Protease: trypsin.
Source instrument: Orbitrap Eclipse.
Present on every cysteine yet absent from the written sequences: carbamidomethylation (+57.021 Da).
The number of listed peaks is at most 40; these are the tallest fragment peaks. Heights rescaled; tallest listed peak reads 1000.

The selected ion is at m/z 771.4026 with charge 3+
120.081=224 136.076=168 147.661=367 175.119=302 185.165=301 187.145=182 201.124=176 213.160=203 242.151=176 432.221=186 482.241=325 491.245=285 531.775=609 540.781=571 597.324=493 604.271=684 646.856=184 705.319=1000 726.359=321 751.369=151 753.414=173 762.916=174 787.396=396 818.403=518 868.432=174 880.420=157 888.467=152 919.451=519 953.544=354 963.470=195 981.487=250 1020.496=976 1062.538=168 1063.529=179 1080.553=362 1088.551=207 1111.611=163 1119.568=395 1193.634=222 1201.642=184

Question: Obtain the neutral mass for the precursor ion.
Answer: First m/z − 1.00728, then × 3: 2311.186 Da.

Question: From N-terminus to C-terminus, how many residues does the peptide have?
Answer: Peptide length = 21 residues.

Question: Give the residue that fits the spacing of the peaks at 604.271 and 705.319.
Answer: Delta = 101.048; match: threonine (T) (residue mass 101.048).

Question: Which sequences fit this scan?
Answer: QM[Oxidation]LHVTPGTVLVTTLTGDEQR
Match probability: 99%

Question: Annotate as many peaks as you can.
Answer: y1 (175.119), internal VL-CO (185.165), internal VT (201.124), internal VL (213.160), y3 (432.221), b9-H2O^2+ (482.241), b9^2+ (491.245), b10-H2O^2+ (531.775), b10^2+ (540.781), b11^2+ (597.324), y5 (604.271), b12^2+ (646.856), y6 (705.319), b6 (726.359), y7 (818.403), y8 (919.451), b9-H2O (963.470), b9 (981.487), y9 (1020.496), b10-H2O (1062.538), b10-NH3 (1063.529), b10 (1080.553), y10 (1119.568), b11 (1193.634)